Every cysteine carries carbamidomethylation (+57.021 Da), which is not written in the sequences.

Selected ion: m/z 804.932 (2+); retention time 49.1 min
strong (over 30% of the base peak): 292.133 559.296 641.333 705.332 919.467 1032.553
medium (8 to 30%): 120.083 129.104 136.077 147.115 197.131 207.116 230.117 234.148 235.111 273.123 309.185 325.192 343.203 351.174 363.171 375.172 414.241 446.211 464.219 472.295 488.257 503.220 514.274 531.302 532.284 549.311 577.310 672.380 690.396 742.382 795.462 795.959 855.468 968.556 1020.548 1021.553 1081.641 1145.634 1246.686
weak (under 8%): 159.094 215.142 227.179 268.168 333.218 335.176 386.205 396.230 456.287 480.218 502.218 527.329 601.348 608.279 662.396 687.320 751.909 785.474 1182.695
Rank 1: unknown
Measured neutral mass: 1607.849 Da

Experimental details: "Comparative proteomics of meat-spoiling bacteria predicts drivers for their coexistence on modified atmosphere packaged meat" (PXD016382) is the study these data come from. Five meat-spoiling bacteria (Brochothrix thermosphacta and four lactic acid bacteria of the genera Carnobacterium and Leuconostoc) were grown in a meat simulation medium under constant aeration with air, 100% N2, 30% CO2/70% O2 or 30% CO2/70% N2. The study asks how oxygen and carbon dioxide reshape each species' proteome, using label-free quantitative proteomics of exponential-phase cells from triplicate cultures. Recorded for this sample: material: bacterial cells; medium: meat simulation medium; time: exponential growth phase. For digestion, trypsin was used. Spectra were recorded on Q Exactive HF-X using HCD fragmentation.